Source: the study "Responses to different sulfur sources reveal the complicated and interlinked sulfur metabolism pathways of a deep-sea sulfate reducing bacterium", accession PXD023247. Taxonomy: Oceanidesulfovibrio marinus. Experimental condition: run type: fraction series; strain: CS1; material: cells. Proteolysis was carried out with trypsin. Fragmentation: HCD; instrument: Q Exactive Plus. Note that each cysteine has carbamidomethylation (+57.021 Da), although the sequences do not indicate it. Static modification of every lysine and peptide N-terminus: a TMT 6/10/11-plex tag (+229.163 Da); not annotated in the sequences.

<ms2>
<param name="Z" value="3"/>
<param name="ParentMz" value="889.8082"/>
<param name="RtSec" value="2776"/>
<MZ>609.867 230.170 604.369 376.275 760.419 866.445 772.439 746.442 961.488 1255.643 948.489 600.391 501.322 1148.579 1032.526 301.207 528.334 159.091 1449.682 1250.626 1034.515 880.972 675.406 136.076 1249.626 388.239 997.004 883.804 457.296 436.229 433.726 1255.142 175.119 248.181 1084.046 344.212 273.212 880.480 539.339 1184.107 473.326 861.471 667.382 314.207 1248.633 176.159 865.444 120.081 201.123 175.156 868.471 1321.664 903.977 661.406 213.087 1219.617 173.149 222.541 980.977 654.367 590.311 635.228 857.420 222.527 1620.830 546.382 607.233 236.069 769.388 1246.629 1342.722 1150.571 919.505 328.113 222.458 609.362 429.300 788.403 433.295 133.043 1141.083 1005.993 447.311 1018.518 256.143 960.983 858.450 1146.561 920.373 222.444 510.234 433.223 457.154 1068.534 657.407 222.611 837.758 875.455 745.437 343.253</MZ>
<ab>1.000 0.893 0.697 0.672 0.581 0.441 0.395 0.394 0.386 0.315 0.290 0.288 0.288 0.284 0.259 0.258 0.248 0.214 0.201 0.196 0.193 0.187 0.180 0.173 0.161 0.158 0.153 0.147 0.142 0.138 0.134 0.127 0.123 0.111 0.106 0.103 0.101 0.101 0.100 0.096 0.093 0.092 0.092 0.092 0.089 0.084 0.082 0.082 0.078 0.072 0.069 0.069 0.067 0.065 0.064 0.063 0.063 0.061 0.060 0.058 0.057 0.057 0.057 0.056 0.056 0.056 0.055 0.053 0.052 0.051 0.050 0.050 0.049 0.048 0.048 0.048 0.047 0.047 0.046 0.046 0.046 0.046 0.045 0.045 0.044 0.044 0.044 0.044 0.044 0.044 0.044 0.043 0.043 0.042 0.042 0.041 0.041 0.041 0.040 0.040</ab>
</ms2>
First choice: ASLVGDFNDWDKDAAPMK
Conf.: 0.99
Mods: only the fixed ones
Theoretical neutral mass: 2666.3983 Da
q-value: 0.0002
From protein: Glycoside hydrolase (DQK91_09300, A0A6P1ZKJ4)
Residues: 31-48
Organism: Oceanidesulfovibrio marinus
Observed mass: 2666.403 Da
Peaks accounted for: 120.081 = imm. F, 159.091 = imm. W, 201.123 = int. SL, 230.170 = whole tag, 273.212 = a1, 301.207 = b1, 376.275 = y1, 388.239 = b2, 473.326 = a3, 501.322 = b3, 600.391 = b4, 604.369 = y3, 609.867 = y7++, 657.407 = b5, 667.382 = y8++, 675.406 = y4, 746.442 = y5, 760.419 = y9++, 772.439 = b6, 861.471 = y6, 866.445 = y11-NH3++, 883.804 = p-H2O+++, 903.977 = b12++, 919.505 = b7, 948.489 = y12++, 961.488 = b13++, 997.004 = b14++, 1005.993 = y13++, 1032.526 = b15++, 1034.515 = y14++, 1084.046 = y15++, 1146.561 = b17++, 1148.579 = b9, 1184.107 = y17++, 1449.682 = b11